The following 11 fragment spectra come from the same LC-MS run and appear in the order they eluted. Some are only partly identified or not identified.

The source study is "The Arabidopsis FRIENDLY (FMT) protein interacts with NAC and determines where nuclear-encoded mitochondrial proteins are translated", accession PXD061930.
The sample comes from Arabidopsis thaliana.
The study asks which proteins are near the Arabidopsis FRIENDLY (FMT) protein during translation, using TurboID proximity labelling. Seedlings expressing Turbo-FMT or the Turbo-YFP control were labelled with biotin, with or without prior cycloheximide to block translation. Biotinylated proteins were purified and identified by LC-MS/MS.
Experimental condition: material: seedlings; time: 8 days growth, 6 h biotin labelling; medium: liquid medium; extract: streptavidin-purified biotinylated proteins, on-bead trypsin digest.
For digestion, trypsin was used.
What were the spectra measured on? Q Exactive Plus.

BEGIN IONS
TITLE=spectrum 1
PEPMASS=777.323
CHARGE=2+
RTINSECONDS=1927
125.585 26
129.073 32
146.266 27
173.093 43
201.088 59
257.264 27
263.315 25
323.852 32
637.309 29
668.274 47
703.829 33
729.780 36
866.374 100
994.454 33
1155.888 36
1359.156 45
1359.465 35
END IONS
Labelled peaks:
mz,ion
173.093,a2
201.088,b2
668.274,y12-H2O++
866.374,y8
994.454,y9
Ranked matches:
#1 AEEDDKDDGMTATR (prob. 60%)
Measured neutral mass: 1552.631 Da

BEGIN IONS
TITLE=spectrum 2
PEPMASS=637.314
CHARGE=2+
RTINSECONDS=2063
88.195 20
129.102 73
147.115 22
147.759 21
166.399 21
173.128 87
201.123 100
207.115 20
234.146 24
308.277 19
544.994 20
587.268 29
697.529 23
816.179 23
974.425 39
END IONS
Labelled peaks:
mz,ion
129.102,y1-H2O
147.115,y1
173.128,a2
201.123,b2
234.146,y2
974.425,y9
Ranked matches:
#1 SLVADM[Oxidation]GNHVSK (prob. 90%)
Chemical formula: C52H88N16O19S | Measured neutral mass: 1272.613 Da | Residues whose order the peaks leave open: S1-L2, A4-V10

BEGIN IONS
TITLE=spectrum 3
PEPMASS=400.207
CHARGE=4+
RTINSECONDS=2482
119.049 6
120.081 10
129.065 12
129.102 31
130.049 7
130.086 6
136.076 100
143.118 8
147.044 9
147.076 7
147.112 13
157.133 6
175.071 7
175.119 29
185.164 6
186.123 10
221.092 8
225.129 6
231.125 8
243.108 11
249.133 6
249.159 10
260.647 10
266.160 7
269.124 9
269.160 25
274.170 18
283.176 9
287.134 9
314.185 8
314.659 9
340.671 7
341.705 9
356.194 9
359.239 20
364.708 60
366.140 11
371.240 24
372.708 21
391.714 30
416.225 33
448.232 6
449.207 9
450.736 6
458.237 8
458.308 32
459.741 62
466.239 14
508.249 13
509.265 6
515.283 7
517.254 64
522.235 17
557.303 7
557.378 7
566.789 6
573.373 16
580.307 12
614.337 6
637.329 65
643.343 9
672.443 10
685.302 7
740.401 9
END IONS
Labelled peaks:
mz,ion
175.119,y1
249.133,b2-NH3
266.160,b2
340.671,b6++
372.708,y6++
416.225,y7++
448.232,b4-H2O
450.736,y8-H2O++
459.741,y8++
466.239,b4
508.249,y9-H2O++
517.254,y9++
566.789,y10++
Ranked matches:
#1 KHEAVDSSGENIRR (prob. 99%)
Chemical formula: C64H108N24O24 | Measured neutral mass: 1596.799 Da | Residues whose order the peaks leave open: K1-H2, E3-A4, G9-R13

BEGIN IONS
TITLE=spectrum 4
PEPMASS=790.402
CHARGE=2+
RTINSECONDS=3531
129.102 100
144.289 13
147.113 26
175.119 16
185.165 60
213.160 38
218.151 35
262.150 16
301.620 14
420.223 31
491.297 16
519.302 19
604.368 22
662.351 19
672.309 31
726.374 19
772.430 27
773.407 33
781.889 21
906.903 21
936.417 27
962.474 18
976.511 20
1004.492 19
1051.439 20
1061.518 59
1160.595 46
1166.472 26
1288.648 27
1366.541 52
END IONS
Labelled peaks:
mz,ion
129.102,y1-H2O
147.113,y1
218.151,y2
420.223,b3
491.297,a4
519.302,b4
772.430,b7-H2O
773.407,b7-NH3
781.889,p-NH3++
976.511,b9
1004.492,y9
1061.518,y10
1160.595,y11
1288.648,y12
Ranked matches:
#1 KYQVGTIADEEQAK (prob. 99%)
Chemical formula: C68H110N18O25 | Measured neutral mass: 1578.789 Da | Residues whose order the peaks leave open: K1-Y2, T6-D9, E10-Q12

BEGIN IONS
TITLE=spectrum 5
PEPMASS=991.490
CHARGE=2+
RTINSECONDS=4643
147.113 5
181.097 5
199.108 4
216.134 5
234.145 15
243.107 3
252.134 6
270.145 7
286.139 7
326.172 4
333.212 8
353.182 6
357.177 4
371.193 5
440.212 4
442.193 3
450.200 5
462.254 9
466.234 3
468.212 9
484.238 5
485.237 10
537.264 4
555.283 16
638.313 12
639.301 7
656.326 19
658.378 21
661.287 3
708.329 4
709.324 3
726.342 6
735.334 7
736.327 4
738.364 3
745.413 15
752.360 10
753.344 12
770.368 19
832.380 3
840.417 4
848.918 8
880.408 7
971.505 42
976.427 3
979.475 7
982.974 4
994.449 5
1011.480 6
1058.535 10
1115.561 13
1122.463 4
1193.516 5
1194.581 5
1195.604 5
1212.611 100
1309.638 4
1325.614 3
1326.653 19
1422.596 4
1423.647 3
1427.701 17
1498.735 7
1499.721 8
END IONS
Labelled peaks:
mz,ion
147.113,y1
181.097,internal PT-H2O
199.108,internal PT
216.134,y2-H2O
234.145,y2
252.134,internal PTA-H2O
270.145,internal PTA
286.139,b3
326.172,internal PVE
333.212,y3
371.193,internal PTAT
462.254,y4
466.234,b5-H2O
468.212,internal PGSPE
484.238,b5
485.237,internal PTATN
537.264,b6-H2O
555.283,b6
638.313,b7-H2O
639.301,internal PESPVE
656.326,b7
658.378,y6
745.413,y7
752.360,b8-H2O
753.344,b8-NH3
770.368,b8
840.417,y17-NH3++
848.918,y17++
971.505,y9
982.974,p-NH3++
994.449,b11-NH3
1011.480,b11
1058.535,y10
1115.561,y11
1212.611,y12
1309.638,y13-NH3
1326.653,y13
1427.701,y14
1498.735,y15
Ranked matches:
#1 LGDPTATNPGSPESPVEVSK (prob. 99%)
Chemical formula: C84H136N22O33 | Measured neutral mass: 1980.965 Da | Residues whose order the peaks leave open: L1-D3, P4-T5, P12-E13, P15-V16

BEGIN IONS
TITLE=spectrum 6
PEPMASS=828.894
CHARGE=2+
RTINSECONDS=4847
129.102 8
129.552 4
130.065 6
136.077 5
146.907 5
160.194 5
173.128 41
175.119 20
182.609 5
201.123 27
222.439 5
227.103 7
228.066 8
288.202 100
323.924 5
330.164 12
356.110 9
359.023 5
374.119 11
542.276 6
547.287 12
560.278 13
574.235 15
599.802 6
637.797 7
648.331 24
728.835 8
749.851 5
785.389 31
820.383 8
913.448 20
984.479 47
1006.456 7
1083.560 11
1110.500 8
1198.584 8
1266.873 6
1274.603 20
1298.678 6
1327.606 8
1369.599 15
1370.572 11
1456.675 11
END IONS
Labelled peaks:
mz,ion
173.128,a2
175.119,y1
201.123,b2
288.202,y2
330.164,b3
356.110,internal EED-H2O
374.119,internal EED
542.276,y10++
547.287,y5
574.235,b5
599.802,y11++
648.331,y6
728.835,y13++
785.389,y7
820.383,p-NH3++
913.448,y8
984.479,y9
1083.560,y10
1110.500,b10
1198.584,y11
1327.606,y12
1369.599,b13
1456.675,y13
Ranked matches:
#1 SIEEDVAQHTSGDLR (prob. 99%)
Chemical formula: C67H109N21O28 | Measured neutral mass: 1655.773 Da | Residues whose order the peaks leave open: S1-I2, S11-D13

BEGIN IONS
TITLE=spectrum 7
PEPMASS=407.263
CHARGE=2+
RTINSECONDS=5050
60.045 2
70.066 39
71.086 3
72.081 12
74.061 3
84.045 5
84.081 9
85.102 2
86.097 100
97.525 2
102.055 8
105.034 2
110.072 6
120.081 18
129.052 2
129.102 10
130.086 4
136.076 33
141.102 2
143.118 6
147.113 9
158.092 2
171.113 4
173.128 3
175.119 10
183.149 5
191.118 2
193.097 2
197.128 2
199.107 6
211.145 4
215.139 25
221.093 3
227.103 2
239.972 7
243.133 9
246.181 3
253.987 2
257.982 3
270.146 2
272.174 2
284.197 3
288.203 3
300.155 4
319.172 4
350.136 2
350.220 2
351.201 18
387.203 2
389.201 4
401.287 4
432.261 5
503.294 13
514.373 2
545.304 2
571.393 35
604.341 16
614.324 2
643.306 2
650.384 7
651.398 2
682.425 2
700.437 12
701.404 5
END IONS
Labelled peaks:
mz,ion
84.045,imm. E-H2O
86.097,imm. L/I
102.055,imm. E
158.092,y1-NH3
175.119,y1
215.139,a2
243.133,b2
284.197,internal GLL
288.203,y2
300.155,b3
401.287,y3
514.373,y4
571.393,y5
682.425,y6-H2O
700.437,y6
Ranked matches:
#1 LEGLLIR (prob. 99%)
Chemical formula: C37H68N10O10 | Measured neutral mass: 812.511 Da | Residues whose order the peaks leave open: none

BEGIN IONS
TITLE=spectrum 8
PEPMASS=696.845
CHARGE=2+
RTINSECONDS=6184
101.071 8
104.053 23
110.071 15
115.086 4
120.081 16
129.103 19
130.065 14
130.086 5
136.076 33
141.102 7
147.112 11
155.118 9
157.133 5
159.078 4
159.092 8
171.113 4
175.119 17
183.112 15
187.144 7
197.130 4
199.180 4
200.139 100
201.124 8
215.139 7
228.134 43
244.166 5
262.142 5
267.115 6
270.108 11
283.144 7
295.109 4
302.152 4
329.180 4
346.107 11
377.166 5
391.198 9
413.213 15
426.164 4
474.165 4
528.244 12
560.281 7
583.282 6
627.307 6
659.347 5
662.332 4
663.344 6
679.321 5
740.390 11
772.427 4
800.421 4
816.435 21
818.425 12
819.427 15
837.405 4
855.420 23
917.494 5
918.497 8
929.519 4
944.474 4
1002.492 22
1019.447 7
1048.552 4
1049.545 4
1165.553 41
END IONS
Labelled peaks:
mz,ion
110.071,imm. H
120.081,imm. F
129.103,y1-H2O
130.086,y1-NH3
136.076,imm. Y
147.112,y1
200.139,a2
228.134,b2
391.198,b3
413.213,y3
426.164,internal YFD
528.244,y4
583.282,y9++
627.307,y5
740.390,y6
837.405,y7-H2O
855.420,y7
1002.492,y8
1165.553,y9
Ranked matches:
#1 NIYFDLVDHEK (prob. 99%)
Chemical formula: C64H93N15O20 | Measured neutral mass: 1391.675 Da | Residues whose order the peaks leave open: N1-I2, H9-E10

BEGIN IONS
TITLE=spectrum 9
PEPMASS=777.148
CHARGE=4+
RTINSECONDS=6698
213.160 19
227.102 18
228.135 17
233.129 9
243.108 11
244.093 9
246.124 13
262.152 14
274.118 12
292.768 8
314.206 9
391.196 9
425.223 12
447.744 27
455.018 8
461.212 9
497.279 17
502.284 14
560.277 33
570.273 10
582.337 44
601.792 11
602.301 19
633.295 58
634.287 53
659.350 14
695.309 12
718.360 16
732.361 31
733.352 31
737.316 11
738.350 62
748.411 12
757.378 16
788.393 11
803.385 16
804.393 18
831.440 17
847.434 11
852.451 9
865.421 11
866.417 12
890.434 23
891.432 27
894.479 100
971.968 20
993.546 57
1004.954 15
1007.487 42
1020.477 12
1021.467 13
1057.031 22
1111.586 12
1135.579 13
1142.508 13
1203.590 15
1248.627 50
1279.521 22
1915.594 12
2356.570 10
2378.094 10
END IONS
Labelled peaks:
mz,ion
228.135,internal AGV
425.223,y3
447.744,b9++
497.279,b10++
582.337,b5
738.350,y6
748.411,b7-H2O
788.393,b16-NH3++
865.421,b17++
894.479,b9
971.968,y18++
993.546,b10
1007.487,y19++
1057.031,b21++
1248.627,y12
Ranked matches:
#1 RQPSLPSAGVVAGENEHKPASAALPTDFMK (prob. 90%)
Chemical formula: C135H217N39O43S | Measured neutral mass: 3104.563 Da | Residues whose order the peaks leave open: R1-L5, P6-G9, G13-H17, P19-S21, A22-L24, P25-D27, F28-K30

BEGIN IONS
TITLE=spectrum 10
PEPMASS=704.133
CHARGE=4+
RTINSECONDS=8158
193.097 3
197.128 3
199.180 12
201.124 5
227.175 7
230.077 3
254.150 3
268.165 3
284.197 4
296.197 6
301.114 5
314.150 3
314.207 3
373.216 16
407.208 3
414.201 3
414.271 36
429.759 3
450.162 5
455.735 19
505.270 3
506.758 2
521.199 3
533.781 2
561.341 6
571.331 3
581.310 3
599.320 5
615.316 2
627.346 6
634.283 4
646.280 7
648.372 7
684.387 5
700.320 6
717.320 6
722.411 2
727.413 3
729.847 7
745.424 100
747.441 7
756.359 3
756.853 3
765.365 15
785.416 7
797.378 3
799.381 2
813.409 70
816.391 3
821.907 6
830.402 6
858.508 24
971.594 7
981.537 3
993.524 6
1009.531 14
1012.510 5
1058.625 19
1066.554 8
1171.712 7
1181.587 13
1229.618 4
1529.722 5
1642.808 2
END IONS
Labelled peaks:
mz,ion
197.128,internal PV
199.180,a2
201.124,internal IS
227.175,b2
230.077,internal ND
254.150,internal PVG
268.165,internal PGI
296.197,internal LIS-H2O
301.114,internal NDA
314.207,internal LIS
373.216,y7++
407.208,b7++
414.201,internal NDAL
414.271,y4
429.759,y8++
450.162,internal GYND
455.735,b8++
505.270,b9++
533.781,b10++
561.341,y5
599.320,internal PSFPGI
615.316,b11++
627.346,b5
646.280,internal PVGYND
648.372,y6
727.413,y7-H2O
729.847,b13++
745.424,y7
756.359,b14-H2O++
756.853,b14-NH3++
765.365,b14++
785.416,a7
813.409,b7
821.907,b15++
858.508,y8
971.594,y9
981.537,a9
1009.531,b9
1058.625,y10
1066.554,b10
1171.712,y11
1229.618,b11
1529.722,b14
1642.808,b15
Ranked matches:
#1 ILREDGEPVGYNDALISILPSFPGIK (prob. 85%)
#2 ILREDGEPVGYNDALITVLPSFPGIK (prob. 10%)
Chemical formula: C129H205N31O39 | Measured neutral mass: 2812.503 Da | Residues whose order the peaks leave open: R3-D5, G6-E7, N12-D13, P23-K26

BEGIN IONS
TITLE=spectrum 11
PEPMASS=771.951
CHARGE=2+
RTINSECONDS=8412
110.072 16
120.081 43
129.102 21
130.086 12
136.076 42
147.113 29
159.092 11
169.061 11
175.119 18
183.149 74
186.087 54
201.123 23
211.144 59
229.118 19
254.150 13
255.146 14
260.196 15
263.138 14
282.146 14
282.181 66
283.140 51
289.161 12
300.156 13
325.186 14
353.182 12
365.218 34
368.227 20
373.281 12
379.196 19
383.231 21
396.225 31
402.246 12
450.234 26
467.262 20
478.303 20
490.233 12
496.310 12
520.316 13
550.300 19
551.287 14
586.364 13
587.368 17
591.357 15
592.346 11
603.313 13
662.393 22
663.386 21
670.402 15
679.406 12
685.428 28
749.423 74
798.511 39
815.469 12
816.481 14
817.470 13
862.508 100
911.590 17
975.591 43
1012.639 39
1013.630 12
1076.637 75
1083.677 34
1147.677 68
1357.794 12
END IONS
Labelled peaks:
mz,ion
129.102,y1-H2O
130.086,y1-NH3
147.113,y1
169.061,b2-NH3
183.149,internal PL-CO
186.087,b2
201.123,internal LS
211.144,internal PL
255.146,a3
260.196,y2
282.181,internal PLA
283.140,b3
325.186,internal NPL
368.227,a4
373.281,y3
379.196,b4-NH3
383.231,internal PLAT
396.225,b4
450.234,b5-NH3
467.262,b5
496.310,internal PLATI
520.316,y4
550.300,b6-H2O
551.287,b6-NH3
591.357,y5
662.393,y6
663.386,b7-H2O
670.402,y13-H2O++
679.406,y13++
685.428,y7-CH4SO
749.423,y7
798.511,y8-CH4SO
862.508,y8
911.590,y9-CH4SO
975.591,y9
1012.639,y10-CH4SO
1076.637,y10
1083.677,y11-CH4SO
1147.677,y11
Ranked matches:
#1 ANPLATILSAAM[Oxidation]LLK (prob. 99%)
Chemical formula: C69H123N17O20S | Measured neutral mass: 1541.887 Da | Residues whose order the peaks leave open: A1-N2